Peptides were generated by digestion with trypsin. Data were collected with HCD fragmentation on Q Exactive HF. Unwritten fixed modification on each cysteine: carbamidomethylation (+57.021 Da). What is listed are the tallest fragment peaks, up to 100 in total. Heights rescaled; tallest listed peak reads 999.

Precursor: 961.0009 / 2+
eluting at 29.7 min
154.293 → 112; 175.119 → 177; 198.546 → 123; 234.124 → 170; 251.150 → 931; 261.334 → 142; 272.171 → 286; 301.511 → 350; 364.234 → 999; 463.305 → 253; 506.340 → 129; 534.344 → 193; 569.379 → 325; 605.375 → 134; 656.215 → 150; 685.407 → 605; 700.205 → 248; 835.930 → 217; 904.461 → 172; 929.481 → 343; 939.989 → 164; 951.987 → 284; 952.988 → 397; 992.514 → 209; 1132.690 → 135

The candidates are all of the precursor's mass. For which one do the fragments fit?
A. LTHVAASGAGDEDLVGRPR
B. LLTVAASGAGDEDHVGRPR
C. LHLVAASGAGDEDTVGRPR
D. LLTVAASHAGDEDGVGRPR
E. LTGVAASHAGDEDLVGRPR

Choice C (LHLVAASGAGDEDTVGRPR). The matched b and y ions number 3 for A, 3 for B, 12 for C, 3 for D and 3 for E.

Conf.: almost certain
Explained peaks: b3 364.234 | b2 251.150 | y6 685.407 | y8 929.481 | y2 272.171 | prec-18^2+ 951.987 | b4 463.305 | y17^2+ 835.930 | b11 992.514 | b5 534.344 | y1 175.119 | y18^2+ 904.461 | b6 605.375